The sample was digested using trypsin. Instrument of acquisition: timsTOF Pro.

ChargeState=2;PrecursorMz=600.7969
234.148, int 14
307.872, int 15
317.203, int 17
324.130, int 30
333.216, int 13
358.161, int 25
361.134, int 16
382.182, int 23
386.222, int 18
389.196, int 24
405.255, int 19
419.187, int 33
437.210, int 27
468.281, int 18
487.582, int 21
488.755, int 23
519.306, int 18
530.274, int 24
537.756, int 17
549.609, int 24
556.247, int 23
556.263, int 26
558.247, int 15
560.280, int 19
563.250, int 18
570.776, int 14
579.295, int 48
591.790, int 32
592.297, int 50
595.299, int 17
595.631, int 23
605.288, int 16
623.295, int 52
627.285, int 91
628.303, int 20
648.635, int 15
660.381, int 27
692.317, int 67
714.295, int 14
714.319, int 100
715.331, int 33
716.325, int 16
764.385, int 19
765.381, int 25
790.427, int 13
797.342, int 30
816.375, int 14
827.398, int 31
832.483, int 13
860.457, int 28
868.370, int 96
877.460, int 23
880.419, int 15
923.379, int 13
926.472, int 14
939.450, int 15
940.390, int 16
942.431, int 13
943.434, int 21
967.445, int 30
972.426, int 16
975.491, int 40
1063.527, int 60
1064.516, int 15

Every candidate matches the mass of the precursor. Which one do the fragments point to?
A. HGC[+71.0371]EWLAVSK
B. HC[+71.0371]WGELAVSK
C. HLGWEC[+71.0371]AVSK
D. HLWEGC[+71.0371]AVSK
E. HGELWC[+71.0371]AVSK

Select E (HGELWC[+71.0371]AVSK). Looking at matched b and y ions, we get 6 for A, 6 for B, 7 for C, 7 for D and 11 for E.

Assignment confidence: very strong, 99%
Annotation:
234.148 y2
324.130 b3
333.216 y3
437.210 b4
560.280 y5-18
591.790 precursor-18^2
595.299 a5
605.288 b5-18
623.295 b5
764.385 y6
797.342 b6
868.370 b7
877.460 y7
939.450 a8
967.445 b8
1063.527 y9